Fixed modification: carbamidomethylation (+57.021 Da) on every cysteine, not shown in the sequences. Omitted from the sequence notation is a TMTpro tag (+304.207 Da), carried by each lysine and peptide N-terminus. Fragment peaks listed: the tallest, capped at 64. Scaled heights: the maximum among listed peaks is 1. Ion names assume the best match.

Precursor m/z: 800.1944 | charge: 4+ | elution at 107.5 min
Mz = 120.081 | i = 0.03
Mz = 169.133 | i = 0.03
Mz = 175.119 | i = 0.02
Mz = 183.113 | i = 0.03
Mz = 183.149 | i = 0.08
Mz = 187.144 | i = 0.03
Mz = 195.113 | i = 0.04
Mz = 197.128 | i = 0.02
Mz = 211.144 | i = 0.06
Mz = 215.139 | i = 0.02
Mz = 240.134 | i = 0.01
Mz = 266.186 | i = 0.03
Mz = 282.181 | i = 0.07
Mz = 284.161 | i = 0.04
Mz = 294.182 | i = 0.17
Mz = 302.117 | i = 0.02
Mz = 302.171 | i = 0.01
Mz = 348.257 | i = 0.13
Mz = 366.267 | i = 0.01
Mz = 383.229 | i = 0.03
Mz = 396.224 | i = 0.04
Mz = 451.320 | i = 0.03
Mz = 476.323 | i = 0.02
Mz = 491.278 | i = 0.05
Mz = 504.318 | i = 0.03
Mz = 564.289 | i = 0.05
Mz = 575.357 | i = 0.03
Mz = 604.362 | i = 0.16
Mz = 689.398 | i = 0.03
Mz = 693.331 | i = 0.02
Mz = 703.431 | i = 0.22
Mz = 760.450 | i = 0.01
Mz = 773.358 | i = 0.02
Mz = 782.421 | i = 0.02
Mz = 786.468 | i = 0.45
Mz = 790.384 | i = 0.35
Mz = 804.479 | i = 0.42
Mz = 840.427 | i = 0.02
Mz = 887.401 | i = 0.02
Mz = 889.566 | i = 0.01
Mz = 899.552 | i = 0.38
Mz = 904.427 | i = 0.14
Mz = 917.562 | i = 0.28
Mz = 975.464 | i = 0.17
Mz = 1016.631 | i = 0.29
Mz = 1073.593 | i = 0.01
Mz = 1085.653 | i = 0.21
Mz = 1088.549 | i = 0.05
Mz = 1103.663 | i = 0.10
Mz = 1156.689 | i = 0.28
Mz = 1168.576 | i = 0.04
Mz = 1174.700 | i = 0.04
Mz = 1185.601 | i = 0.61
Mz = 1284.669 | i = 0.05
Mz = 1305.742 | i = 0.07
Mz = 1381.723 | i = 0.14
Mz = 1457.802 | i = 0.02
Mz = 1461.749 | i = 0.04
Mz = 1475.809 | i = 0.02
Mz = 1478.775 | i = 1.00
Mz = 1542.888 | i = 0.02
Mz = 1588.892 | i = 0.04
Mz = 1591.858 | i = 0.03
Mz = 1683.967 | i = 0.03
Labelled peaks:
175.119 → y1
564.289 → y4
693.331 → y5
790.384 → y6
904.427 → y7
975.464 → y8
1088.549 → y9
1185.601 → y10
1284.669 → y11
1381.723 → y12
1478.775 → y13
1591.858 → y14
491.278 → b2
604.362 → b3
703.431 → b4
804.479 → b5
917.562 → b6
1016.631 → b7
1103.663 → b8
1174.700 → b9
1305.742 → b10
773.358 → y6-NH3
887.401 → y7-NH3
1168.576 → y10-NH3
1461.749 → y13-NH3
786.468 → b5-H2O
899.552 → b6-H2O
1085.653 → b8-H2O
1156.689 → b9-H2O
1475.809 → b12-H2O
1588.892 → b13-H2O
889.566 → a6
169.133 → internal-PV-CO
183.149 → internal-IP-CO
187.144 → internal-TI-CO
195.113 → internal-PP
197.128 → internal-PV
211.144 → internal-IP
215.139 → internal-TI
282.181 → internal-PLA
284.161 → internal-STI-H2O
294.182 → internal-PPV
302.171 → internal-STI
396.224 → internal-PLAN
504.318 → internal-PPVPL
575.357 → internal-PPVPLA
120.081 → imm(F)
Best candidate: DAIVTIVSAMSTIIPPVPLANPENQFR, probability 99%
Molecular formula: C138[13C]7H238N34[15N]2O42S | Precursor error: -0.2 ppm | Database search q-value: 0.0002 | Observed mass: 3196.748 Da

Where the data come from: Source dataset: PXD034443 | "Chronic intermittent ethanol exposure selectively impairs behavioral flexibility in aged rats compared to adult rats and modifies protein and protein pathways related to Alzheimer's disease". Source species: Rattus norvegicus. Proteins were subjected to digestion with trypsin. MS/MS acquired on Q Exactive HF.